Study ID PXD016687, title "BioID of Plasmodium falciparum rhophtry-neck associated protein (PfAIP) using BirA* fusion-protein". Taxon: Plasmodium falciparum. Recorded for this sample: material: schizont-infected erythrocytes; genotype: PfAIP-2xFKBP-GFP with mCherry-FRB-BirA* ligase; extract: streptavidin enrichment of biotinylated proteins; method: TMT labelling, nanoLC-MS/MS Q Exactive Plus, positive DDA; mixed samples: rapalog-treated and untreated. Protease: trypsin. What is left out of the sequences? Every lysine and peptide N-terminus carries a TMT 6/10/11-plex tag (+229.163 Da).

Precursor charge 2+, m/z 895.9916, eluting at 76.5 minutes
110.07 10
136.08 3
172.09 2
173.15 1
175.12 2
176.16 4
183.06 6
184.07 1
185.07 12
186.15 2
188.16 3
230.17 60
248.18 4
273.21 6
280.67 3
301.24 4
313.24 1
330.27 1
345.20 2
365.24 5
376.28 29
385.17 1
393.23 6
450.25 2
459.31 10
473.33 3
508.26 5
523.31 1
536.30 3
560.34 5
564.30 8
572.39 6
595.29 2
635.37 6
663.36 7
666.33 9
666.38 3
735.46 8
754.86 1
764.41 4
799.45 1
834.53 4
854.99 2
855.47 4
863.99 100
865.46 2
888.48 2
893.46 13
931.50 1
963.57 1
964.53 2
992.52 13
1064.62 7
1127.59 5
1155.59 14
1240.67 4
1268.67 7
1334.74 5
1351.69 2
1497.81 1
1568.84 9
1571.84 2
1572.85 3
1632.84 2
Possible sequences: {"YGNVTEVYIM[Oxidation]K": 0.99}
Intensity explained: 72%
Cleavages seen: 10 of 10
Protein match: CUGBP Elav-like family member 2, putative (PF3D7_1409800, Q8ILZ7)
Taxon: Plasmodium falciparum
Peak identities:
110.07 10 ?
136.08 3 immonium Y
172.09 2 ?
173.15 1 ?
175.12 2 ?
176.16 4 ?
183.06 6 ?
184.07 1 ?
185.07 12 ?
186.15 2 ?
188.16 3 ?
230.17 60 tag ion
248.18 4 ?
273.21 6 ?
280.67 3 ?
301.24 4 ?
313.24 1 ?
330.27 1 ?
345.20 2 ?
365.24 5 a1
376.28 29 y1
385.17 1 ?
393.23 6 b1
450.25 2 b2
459.31 10 y2-CH4SO
473.33 3 ?
508.26 5 ?
523.31 1 y2
536.30 3 a3
560.34 5 ?
564.30 8 b3
572.39 6 y3-CH4SO
595.29 2 ?
635.37 6 a4
663.36 7 b4
666.33 9 ?
666.38 3 ?
735.46 8 y4-CH4SO
754.86 1 ?
764.41 4 b5
799.45 1 y4
834.53 4 y5-CH4SO
854.99 2 ?
855.47 4 ?
863.99 100 precursor-CH4SO++
865.46 2 a6
888.48 2 ?
893.46 13 b6
931.50 1 ?
963.57 1 y6-CH4SO
964.53 2 a7
992.52 13 b7
1064.62 7 y7-CH4SO
1127.59 5 a8
1155.59 14 b8
1240.67 4 a9
1268.67 7 b9
1334.74 5 ?
1351.69 2 ?
1497.81 1 ?
1568.84 9 ?
1571.84 2 ?
1572.85 3 ?
1632.84 2 ?